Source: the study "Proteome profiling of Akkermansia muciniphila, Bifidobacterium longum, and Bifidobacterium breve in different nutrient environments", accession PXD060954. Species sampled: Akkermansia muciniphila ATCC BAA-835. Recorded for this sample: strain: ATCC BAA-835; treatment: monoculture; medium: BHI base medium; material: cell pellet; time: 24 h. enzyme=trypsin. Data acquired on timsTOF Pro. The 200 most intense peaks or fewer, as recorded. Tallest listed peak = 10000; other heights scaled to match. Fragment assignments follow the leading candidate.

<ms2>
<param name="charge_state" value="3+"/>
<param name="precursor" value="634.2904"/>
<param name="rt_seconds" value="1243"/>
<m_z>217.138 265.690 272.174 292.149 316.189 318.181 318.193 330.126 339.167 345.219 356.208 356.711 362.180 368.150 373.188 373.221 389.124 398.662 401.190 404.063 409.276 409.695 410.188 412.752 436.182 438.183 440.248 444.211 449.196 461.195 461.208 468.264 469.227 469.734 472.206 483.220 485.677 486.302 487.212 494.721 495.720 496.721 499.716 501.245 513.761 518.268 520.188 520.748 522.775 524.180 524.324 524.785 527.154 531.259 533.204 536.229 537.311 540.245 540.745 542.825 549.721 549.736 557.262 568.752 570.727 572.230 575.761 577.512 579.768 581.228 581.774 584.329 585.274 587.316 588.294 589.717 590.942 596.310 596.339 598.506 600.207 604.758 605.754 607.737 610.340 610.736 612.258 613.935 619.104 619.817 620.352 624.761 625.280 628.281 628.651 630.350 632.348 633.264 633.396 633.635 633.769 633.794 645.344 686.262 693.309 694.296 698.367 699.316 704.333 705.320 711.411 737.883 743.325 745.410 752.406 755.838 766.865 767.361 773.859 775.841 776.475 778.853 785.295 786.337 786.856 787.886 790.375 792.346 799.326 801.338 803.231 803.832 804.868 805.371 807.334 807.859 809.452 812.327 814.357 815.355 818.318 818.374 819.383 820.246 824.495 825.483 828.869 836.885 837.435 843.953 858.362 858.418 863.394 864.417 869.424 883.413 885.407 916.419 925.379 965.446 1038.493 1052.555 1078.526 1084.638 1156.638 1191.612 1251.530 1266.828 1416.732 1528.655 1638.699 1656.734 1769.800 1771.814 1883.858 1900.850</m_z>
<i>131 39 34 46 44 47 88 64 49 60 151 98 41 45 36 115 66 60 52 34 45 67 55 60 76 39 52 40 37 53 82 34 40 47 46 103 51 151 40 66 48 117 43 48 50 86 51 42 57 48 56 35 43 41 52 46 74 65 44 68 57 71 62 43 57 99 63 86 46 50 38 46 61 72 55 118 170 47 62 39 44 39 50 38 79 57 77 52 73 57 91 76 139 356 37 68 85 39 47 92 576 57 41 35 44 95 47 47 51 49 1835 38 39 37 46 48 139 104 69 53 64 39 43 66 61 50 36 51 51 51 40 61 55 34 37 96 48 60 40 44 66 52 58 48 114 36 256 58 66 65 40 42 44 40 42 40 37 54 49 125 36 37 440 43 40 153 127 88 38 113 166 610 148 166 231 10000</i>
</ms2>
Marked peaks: none made
Proposed peptide: no confident match